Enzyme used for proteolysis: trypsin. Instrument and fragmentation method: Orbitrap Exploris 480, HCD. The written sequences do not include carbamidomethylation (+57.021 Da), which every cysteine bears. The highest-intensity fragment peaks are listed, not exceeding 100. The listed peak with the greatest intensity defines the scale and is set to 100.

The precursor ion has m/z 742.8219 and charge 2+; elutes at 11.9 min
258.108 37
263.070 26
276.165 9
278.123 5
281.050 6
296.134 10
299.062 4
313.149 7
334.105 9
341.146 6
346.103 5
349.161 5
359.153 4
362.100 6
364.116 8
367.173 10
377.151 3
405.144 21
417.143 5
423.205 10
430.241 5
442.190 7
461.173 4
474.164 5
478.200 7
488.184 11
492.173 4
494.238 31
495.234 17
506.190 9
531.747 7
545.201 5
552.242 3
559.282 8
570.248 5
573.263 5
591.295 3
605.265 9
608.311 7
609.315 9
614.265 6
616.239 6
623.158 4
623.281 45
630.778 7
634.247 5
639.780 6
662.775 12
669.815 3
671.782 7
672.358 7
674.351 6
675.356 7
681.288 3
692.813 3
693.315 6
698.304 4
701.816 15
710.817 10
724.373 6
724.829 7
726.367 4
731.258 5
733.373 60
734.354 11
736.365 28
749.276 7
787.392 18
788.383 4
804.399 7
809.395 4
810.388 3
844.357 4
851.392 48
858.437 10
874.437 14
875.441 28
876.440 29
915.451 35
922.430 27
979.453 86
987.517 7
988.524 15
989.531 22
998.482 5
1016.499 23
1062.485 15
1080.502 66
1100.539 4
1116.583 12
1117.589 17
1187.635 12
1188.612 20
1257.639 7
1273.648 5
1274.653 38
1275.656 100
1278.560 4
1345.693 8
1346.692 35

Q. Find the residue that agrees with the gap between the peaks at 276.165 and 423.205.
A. Gap of 147.040 observed, consistent with residue mass 147.035 for methionine (M) with oxidation.

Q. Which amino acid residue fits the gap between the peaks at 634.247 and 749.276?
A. The residue mass of aspartate (D) is 115.027, which matches the gap of 115.029.

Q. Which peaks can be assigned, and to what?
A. 276.165 y2 +TR, 423.205 y3 +M[Oxidation], 494.238 y4 +A, 623.281 y5 +E, 736.365 y6 +I, 851.392 y7 +D, 614.265 y11++, 671.782 y12++ +D, 258.108 b3 +AAD, 634.247 b7, 749.276 b8 +D, 430.241 y4-CH4SO, 559.282 y5-CH4SO, 605.265 y5-H2O, 787.392 y7-CH4SO, 1278.560 y12-CH4SO, 639.780 y12-CH4SO++, 662.775 y12-H2O++, 698.304 y13-H2O++, 616.239 b7-H2O, 731.258 b8-H2O, 844.357 b9-H2O, 710.817 precursor-CH4SO++

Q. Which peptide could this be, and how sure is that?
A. AADMTGSDIEAM[Oxidation]TR
Match confidence: high, 95%
Other contenders: none
Likely interfering peptide: HASAQIAENAGSVAR, charge 2, m/z 741.38; its peaks: 296.134 b3, 367.173 b4, 495.234 b5, 608.311 b6, 874.437 y9, 922.430 b9, 987.517 y10, 1273.648 y13